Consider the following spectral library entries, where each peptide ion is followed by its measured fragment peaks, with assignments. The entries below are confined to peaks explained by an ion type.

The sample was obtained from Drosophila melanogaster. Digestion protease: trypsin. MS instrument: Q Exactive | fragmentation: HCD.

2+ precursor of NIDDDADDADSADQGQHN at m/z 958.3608
110.071=14 immonium H
187.071=4 int. DA
200.139=100 a2
201.123=3 int. ID-CO
211.108=5 b2-NH3
228.134=28 b2
229.118=3 int. ID
231.061=9 int. DD
252.109=3 y2-H2O
270.119=28 y2
302.097=8 int. DDA
323.146=3 int. GQH
326.135=4 b3-NH3
343.159=7 b3
346.087=12 int. DDD
380.167=4 y3-H2O
417.125=10 int. DDDA
455.199=16 y4
458.187=3 b4
566.231=21 y5-NH3
573.211=3 b5
583.255=10 y5
644.249=3 b6
681.259=5 y6-NH3
698.286=14 y6
752.297=3 y7-NH3
769.323=8 y7
839.335=5 y8-NH3
856.352=18 y8
971.381=14 y9
1025.385=4 y10-NH3
1042.421=10 y10
1140.411=5 y11-NH3
1157.441=11 y11
1255.435=3 y12-NH3
1272.469=9 y12
1343.521=6 y13
Match probability: 99%